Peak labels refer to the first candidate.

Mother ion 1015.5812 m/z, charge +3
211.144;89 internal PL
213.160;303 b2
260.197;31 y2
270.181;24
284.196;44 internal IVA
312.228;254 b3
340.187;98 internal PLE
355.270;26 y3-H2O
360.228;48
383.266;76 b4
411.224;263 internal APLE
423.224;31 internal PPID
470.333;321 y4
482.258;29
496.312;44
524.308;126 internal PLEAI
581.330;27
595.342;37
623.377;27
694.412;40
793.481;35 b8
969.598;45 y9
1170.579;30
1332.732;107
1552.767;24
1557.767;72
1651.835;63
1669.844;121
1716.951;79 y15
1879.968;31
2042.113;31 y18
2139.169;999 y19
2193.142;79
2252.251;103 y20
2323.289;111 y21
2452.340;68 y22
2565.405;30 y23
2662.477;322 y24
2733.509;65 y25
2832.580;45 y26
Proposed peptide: VIVAPLEAIPPIDERYLADALESVPLIK (confidence 0.90)
Chemical formula: C142H234N32O41; Precursor error: +0.3 ppm; Share of listed intensity explained: 82%; Bonds covered: 13 of 27; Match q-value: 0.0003; Order not fixed by the main ion series: V1-I2, P11-D13, E14-D19, A20-V24, P25-L26, I27-K28

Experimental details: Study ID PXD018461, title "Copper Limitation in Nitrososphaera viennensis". The sample analysed here came from Nitrososphaera viennensis EN76. Sample conditions: strain: EN76; material: cells; treatment: copper limitation (TETA chelator); time: 13 days; extract: TRIzol protein extract. Digestion of the proteins employed trypsin. Spectrometer: Q Exactive Plus. Note that fragments of known charge are reported as if singly charged.